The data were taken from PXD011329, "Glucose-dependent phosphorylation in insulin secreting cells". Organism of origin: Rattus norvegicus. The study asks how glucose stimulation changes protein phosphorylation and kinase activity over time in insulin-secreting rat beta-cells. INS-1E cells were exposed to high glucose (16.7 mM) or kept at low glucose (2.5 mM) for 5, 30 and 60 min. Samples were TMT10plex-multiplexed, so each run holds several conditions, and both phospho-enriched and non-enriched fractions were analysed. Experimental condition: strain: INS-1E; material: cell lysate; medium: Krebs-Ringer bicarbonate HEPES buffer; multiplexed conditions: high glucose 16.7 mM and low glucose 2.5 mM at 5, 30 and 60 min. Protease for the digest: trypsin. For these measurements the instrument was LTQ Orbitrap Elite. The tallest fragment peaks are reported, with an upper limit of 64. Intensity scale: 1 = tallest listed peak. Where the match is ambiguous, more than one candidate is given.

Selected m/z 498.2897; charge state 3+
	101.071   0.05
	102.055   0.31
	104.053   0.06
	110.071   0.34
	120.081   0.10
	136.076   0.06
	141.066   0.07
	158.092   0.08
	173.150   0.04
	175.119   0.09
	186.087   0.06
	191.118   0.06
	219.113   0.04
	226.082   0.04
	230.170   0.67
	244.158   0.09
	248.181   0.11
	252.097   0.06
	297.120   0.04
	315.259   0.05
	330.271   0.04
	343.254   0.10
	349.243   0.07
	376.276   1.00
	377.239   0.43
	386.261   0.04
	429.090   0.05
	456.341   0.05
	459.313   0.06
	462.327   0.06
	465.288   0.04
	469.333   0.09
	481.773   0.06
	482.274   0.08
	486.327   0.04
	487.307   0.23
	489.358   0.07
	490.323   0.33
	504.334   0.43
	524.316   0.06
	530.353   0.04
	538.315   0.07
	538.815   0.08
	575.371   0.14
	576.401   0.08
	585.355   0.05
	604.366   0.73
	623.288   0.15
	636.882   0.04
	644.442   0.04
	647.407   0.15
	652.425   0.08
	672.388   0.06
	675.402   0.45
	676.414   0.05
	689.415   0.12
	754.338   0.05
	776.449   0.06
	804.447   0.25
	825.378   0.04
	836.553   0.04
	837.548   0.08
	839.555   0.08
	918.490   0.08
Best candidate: [TMT6plex]-FLNAENAQK[TMT6plex] - probable; alternatively [TMT6plex]-FINAENAQK[TMT6plex] - outside chance
Leucine and isoleucine cannot be told apart here.
Mods: a TMT 6/10/11-plex tag on the N-terminus and a TMT 6/10/11-plex tag on K9 | Chemical formula: C61[13C]8H111N15[15N]2O19 | Theoretical neutral mass: 1491.8451 Da | Precursor error: +1.4 ppm | Observed mass: 1491.847 Da | Residues whose order the peaks leave open: none
Peaks accounted for (top candidate): imm(Q) at 101.071, imm(E) at 102.055, imm(F) at 120.081, internal NA-CO at 158.092, internal NA at 186.087, intact tag at 230.170, y2-NH3^2+ at 244.158, a1 at 349.243, y1 at 376.276, b1 at 377.239, a2 at 462.327, y2-H2O at 486.327, y2-NH3 at 487.307, b2 at 490.323, y2 at 504.334, y3 at 575.371, b3 at 604.366, a4 at 647.407, y4-NH3 at 672.388, b4 at 675.402, y4 at 689.415, a5 at 776.449, b5 at 804.447, b6 at 918.490